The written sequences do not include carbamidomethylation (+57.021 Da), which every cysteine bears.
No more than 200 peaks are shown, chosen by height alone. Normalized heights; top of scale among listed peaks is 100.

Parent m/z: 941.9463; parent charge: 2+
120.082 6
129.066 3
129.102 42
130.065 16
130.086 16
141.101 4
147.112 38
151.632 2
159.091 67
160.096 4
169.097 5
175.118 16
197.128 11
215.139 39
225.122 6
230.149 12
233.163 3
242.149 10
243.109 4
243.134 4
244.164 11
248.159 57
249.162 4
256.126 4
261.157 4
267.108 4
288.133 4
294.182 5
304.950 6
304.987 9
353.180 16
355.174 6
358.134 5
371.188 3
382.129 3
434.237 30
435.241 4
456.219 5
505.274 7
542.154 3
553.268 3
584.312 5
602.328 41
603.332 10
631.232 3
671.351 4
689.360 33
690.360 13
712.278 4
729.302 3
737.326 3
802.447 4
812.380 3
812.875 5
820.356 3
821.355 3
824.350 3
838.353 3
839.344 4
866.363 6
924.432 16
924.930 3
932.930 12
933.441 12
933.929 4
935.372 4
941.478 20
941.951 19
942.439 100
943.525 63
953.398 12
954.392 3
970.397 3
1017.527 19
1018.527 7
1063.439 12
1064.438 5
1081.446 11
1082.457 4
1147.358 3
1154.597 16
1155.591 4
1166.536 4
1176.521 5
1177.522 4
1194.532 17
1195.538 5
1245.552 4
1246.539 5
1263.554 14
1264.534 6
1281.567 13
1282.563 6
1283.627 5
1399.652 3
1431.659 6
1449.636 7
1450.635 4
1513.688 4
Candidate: EIQNDEHSQISPAWTK
Certainty: almost certain
Modified residues: none
Elemental formula: C81H123N23O29
Monoisotopic mass: 1881.8857 Da
Mass error: -4.1 ppm
Explained intensity: 67%
Bond coverage: 13 of 15
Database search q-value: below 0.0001
Precursor neutral mass: 1881.878 Da
Stretches of unproven order: E1-I2, N4-D5
Peaks accounted for: y1 147.11, y2 248.16, y3 434.24, y4 505.27, y5 602.33, y6 689.36, y7 802.45, y9 1017.53, y10 1154.60, y11 1283.63, b2 243.13, b3 371.19, b6 729.30, b7 866.36, b8 953.40, b9 1081.45, b10 1194.53, b11 1281.57, b13 1449.64, y1-H2O 129.10, y1-NH3 130.09, y2-H2O 230.15, y5-H2O 584.31, y6-H2O 671.35, y14-NH3^2+ 812.38, b2-H2O 225.12, b3-H2O 353.18, b6-NH3 712.28, b8-H2O 935.37, b9-H2O 1063.44, b10-H2O 1176.52, b11-H2O 1263.55, b11-NH3 1264.53, b13-H2O 1431.66, a2 215.14, a10 1166.54, p-H2O^2+ 932.93, p^2+ 941.95, internal PA-CO 141.10, internal PA 169.10, internal IQ 242.15, internal QN 243.11, internal SPA 256.13, internal EH 267.11, internal WT 288.13, internal PAW 355.17, internal QND 358.13, Imm-W 159.09, Imm-W isotope 160.10, y2 isotope 249.16, y3 isotope 435.24, y5 isotope 603.33, y6 isotope 690.36, y14-NH3^2+ isotope 812.88, y9 isotope 1018.53, b9-H2O isotope 1064.44, b9 isotope 1082.46, y10 isotope 1155.59, b10-H2O isotope 1177.52, b10 isotope 1195.54, b11 isotope 1282.56, b13 isotope 1450.64

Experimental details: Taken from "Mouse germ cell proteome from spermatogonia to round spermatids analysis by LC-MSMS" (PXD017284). The specimen is from Mus musculus. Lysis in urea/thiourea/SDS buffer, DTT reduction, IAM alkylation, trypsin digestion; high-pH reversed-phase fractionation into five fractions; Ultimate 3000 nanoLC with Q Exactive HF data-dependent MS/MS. Conditions of this sample: material: male germ cells; fraction: fraction 1. Protease used: trypsin. Which instrument and fragmentation? Q Exactive HF and HCD.